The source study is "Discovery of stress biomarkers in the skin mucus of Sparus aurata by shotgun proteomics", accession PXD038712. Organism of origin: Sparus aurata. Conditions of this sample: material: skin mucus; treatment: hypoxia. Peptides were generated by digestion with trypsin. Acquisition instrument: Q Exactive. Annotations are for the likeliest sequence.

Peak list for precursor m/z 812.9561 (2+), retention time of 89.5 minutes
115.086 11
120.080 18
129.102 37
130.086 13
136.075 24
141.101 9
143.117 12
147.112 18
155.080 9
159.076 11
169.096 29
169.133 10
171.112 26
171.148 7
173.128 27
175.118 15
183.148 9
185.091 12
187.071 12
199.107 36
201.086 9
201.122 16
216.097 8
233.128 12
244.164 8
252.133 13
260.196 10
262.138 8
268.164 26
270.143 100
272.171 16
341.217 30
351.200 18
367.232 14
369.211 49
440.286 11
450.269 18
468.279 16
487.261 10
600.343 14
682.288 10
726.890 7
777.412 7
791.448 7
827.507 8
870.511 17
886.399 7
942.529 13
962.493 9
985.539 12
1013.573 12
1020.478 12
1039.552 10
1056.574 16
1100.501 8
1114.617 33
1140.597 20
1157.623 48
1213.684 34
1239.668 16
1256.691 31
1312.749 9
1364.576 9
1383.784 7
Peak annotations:
y1: 175.118
y2: 272.171
y4: 487.261
y5: 600.343
y7: 870.511
y8: 985.539
y9: 1056.574
y10: 1157.623
y11: 1256.691
b2: 199.107
b3: 270.143
b4: 369.211
b5: 468.279
y9-NH3: 1039.552
y10-NH3: 1140.597
y11-NH3: 1239.668
b3-H2O: 252.133
b4-H2O: 351.200
b5-H2O: 450.269
a2: 171.112
a4: 341.217
a5: 440.286
int PA-CO: 141.101
int AD-CO: 159.076
int PA: 169.096
int VT-CO: 173.128
int AD: 187.071
int VT: 201.122
int NT: 216.097
int PAV: 268.164
int PAVV: 367.232
Hits: {"TPAVVTADLR[+0.9840]LNTPR": "90%"}
Backbone bonds with an ion: 11 of 14
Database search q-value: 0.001
Protein: Electron transfer flavoprotein subunit beta (ETFB, A0A671Y1S7)
Position in protein: 176-190
Species: Sparus aurata